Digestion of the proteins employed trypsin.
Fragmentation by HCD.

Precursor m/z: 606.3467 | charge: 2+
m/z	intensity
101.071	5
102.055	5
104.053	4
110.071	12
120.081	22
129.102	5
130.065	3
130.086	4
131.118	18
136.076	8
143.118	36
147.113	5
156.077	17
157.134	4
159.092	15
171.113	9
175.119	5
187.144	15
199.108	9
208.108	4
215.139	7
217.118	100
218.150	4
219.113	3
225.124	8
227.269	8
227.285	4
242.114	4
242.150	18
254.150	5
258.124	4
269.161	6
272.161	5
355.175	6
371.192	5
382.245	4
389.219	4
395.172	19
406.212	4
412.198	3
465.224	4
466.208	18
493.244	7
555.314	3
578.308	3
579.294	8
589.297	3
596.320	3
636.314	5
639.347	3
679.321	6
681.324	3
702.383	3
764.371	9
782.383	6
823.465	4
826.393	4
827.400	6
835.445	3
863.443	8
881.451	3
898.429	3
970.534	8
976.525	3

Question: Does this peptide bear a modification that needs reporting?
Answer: No.

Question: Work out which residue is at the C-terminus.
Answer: Histidine [H].

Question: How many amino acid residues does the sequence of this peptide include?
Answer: It contains 10 residues.

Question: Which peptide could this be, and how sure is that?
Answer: LQFALEQLLH
Assignment confidence: high, 99%

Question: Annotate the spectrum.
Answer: 120.081 = Imm-F | 242.150 = b2 | 156.077 = y1 | 110.071 = Imm-H | 970.534 = y8 | 225.124 = b2-NH3 | 269.161 = y2 | 101.071 = Imm-Q | 102.055 = Imm-E | 382.245 = y3 | 823.465 = y7 | 389.219 = b3 | 702.383 = b6 | 639.347 = y5

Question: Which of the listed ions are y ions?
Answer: y1, y2, y3, y5, y7 and y8.

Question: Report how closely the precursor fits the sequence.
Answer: Compared with the calculated m/z (606.3428), the error amounts to +6.5 ppm.